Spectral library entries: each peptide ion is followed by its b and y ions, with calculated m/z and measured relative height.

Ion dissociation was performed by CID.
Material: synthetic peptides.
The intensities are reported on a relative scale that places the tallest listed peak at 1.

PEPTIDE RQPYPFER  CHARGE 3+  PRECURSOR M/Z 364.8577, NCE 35
1) 143.087 | 0.036 "b2++"
2) 175.119 | 0.009 "y1"
3) 191.614 | 0.072 "b3++"
4) 226.119 | 0.002 "y3++"
5) 273.145 | 0.540 "b4++"
6) 274.645 | 0.251 "y4++"
7) 285.167 | 0.167 "b2"
8) 304.162 | 0.013 "y2"
9) 321.672 | 0.039 "b5++"
10) 356.177 | 0.078 "y5++"
11) 382.220 | 0.023 "b3"
12) 395.206 | 0.019 "b6++"
13) 404.703 | 0.009 "y6++"
14) 451.230 | 0.060 "y3"
15) 459.727 | 0.004 "b7++"
16) 468.732 | 0.013 "y7++"
17) 545.283 | 0.149 "b4"
18) 548.283 | 1.000 "y4"
19) 642.336 | 0.001 "b5"
20) 711.346 | 0.001 "y5"
21) 808.399 | 0.001 "y6"

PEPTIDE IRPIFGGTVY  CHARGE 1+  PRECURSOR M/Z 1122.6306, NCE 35
1) 367.245 | 0.003 "b3"
2) 382.197 | 0.003 "y3"
3) 439.219 | 0.004 "y4"
4) 480.329 | 0.053 "b4"
5) 496.240 | 0.009 "y5"
6) 627.398 | 0.078 "b5"
7) 643.309 | 0.063 "y6"
8) 684.419 | 0.091 "b6"
9) 741.441 | 0.063 "b7"
10) 756.393 | 0.011 "y7"
11) 842.488 | 0.169 "b8"
12) 853.445 | 0.320 "y8"
13) 941.557 | 1.000 "b9"
14) 1009.547 | 0.057 "y9"

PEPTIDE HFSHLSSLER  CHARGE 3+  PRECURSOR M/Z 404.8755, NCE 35
1) 143.071 | 0.001 "b2++"
2) 175.119 | 0.045 "y1"
3) 209.126 | 0.001 "y3++"
4) 252.642 | 0.001 "y4++"
5) 255.116 | 0.186 "b4++"
6) 285.135 | 0.062 "b2"
7) 296.158 | 0.007 "y5++"
8) 304.162 | 0.032 "y2"
9) 311.658 | 0.247 "b5++"
10) 352.701 | 0.096 "y6++"
11) 355.174 | 0.294 "b6++"
12) 372.167 | 0.026 "b3"
13) 398.690 | 1.000 "b7++"
14) 417.246 | 0.057 "y3"
15) 421.230 | 0.032 "y7++"
16) 455.233 | 0.020 "b8++"
17) 464.746 | 0.073 "y8++"
18) 504.278 | 0.313 "y4"
19) 509.226 | 0.530 "b4"
20) 519.754 | 0.081 "b9++"
21) 538.280 | 0.189 "y9++"
22) 591.310 | 0.649 "y5"
23) 622.310 | 0.010 "b5"
24) 704.394 | 0.073 "y6"
25) 709.342 | 0.004 "b6"
26) 796.374 | 0.002 "b7"
27) 841.453 | 0.001 "y7"
28) 909.458 | 0.001 "b8"

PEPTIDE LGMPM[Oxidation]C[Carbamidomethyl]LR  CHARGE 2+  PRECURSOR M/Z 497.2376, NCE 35
1) 171.113 | 0.018 "b2"
2) 175.119 | 0.037 "y1"
3) 288.203 | 0.013 "y2"
4) 298.138 | 0.010 "y4++"
5) 302.153 | 0.084 "b3"
6) 346.665 | 1.000 "y5++"
7) 399.206 | 0.020 "b4"
8) 412.185 | 0.478 "y6++"
9) 440.696 | 0.041 "y7++"
10) 448.234 | 0.056 "y3"
11) 546.241 | 0.017 "b5"
12) 595.269 | 0.055 "y4"
13) 692.322 | 0.994 "y5"
14) 706.272 | 0.011 "b6"
15) 819.356 | 0.033 "b7"
16) 823.362 | 0.038 "y6"
17) 880.384 | 0.064 "y7"